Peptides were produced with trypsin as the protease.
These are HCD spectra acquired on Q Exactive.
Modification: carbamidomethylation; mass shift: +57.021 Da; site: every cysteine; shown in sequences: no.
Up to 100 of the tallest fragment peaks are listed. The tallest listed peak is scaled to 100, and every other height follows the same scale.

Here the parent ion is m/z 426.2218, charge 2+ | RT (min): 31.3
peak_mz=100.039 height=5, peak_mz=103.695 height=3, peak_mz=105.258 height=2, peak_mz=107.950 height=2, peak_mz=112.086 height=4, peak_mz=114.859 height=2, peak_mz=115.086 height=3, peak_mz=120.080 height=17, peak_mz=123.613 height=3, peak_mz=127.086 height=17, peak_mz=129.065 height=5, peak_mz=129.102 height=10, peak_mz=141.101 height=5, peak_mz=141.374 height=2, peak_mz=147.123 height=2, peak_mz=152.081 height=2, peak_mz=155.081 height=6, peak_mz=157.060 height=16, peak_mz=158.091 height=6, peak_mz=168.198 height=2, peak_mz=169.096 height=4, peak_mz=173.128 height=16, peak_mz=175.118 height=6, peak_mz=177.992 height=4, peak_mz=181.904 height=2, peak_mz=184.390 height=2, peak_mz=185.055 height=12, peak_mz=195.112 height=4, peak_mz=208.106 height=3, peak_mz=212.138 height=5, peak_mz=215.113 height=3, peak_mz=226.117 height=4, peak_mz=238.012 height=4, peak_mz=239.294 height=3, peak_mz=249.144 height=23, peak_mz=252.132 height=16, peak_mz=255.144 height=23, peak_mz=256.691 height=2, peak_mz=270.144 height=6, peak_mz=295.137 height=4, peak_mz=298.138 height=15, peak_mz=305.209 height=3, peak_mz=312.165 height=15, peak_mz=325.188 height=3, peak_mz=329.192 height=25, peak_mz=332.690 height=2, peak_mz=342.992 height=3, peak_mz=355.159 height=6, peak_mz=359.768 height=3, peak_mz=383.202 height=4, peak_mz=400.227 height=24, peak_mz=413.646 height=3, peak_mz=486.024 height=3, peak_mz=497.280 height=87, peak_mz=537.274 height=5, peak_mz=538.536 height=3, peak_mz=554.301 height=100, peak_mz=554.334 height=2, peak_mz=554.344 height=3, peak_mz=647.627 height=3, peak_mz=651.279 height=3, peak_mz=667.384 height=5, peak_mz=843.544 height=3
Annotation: 175.118: y1, 329.192: y3, 400.227: y4, 497.280: y5, 249.144: y5^2, 554.301: y6, 298.138: b3, 355.159: b4, 158.091: y1-NH3, 215.113: y2-NH3, 312.165: y3-NH3, 383.202: y4-NH3, 537.274: y6-NH3, 270.144: a3, 127.086: int(GP-CO), 129.065: int(AG), 141.101: int(PA-CO), 155.081: int(GP), 169.096: int(PA), 226.117: int(PAG), 112.086: imm R-NH3
Peptide matches:
1. EPAGPAPGR, probability 0.99
Modifications: none
Molecular formula: C36H58N12O12
Calculated mass: 850.4297 Da
Precursor error: -0.8 ppm
Explained intensity: 63%
Backbone bonds with an ion: 5 of 8
Neutral mass: 850.429 Da
Residues whose order the peaks leave open: E1-A3, P7-G8